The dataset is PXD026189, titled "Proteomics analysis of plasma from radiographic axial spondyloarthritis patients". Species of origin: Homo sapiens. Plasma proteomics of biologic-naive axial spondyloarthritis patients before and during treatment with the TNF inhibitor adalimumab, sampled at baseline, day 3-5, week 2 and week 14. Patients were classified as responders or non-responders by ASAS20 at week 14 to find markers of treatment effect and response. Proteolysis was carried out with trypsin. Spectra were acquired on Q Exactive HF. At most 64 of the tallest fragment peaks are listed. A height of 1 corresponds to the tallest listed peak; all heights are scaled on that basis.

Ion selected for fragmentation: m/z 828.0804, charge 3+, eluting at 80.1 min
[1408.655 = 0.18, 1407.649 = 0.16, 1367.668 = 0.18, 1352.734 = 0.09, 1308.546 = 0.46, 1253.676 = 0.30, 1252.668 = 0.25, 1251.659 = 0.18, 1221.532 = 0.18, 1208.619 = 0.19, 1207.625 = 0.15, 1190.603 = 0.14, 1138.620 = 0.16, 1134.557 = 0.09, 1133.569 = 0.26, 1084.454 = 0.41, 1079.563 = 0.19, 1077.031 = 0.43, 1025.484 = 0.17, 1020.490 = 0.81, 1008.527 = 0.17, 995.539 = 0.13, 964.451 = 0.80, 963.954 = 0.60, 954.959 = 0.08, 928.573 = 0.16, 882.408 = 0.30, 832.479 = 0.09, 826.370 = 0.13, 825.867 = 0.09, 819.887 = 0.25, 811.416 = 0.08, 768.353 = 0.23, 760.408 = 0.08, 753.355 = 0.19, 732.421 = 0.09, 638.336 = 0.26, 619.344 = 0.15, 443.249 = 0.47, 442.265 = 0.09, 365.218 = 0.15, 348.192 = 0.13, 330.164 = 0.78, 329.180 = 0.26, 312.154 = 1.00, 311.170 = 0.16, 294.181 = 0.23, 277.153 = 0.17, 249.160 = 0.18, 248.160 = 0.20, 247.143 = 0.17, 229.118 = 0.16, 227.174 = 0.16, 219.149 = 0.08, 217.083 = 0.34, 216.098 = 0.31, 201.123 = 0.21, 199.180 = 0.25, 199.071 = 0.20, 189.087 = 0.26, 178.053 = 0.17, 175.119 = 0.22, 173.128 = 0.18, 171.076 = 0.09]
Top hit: N(+0.98)TLIIYLDKVSHSEDDC(+57.02)LAFK
Estimated confidence: high, 95%
Other candidates: none in contention
Modifications: deamidation on N1 and carbamidomethylation on C17
Precursor mass error: +3.9 ppm
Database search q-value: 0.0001
From protein: Complement C3 (C3, P01024)
Protein positions: 1442-1462
Taxon: Homo sapiens
Measured neutral mass: 2481.219 Da
Order not fixed by the main ion series: N1-T2, S13-D15, C17-L18, F20-K21
Fragment assignments: {"294.181": "y2", "365.218": "y3", "638.336": "y5", "753.355": "y6", "1084.454": "y9", "1221.532": "y10", "1308.546": "y11", "1407.649": "y12", "768.353": "y13 2+", "825.867": "y14 2+", "882.408": "y15 2+", "963.954": "y16 2+", "1020.490": "y17 2+", "1077.031": "y18 2+", "1133.569": "y19 2+", "217.083": "b2", "330.164": "b3", "443.249": "b4", "832.479": "b7", "277.153": "y2-NH3", "348.192": "y3-NH3", "954.959": "y16-H2O 2+", "199.071": "b2-H2O", "312.154": "b3-H2O", "189.087": "a2", "199.180": "int(LI-CO)", "201.123": "int(LD-CO)", "227.174": "int(LI)", "229.118": "int(LD)", "826.370": "y14 2+ isotope", "964.451": "y16 2+ isotope", "1408.655": "y12 isotope"}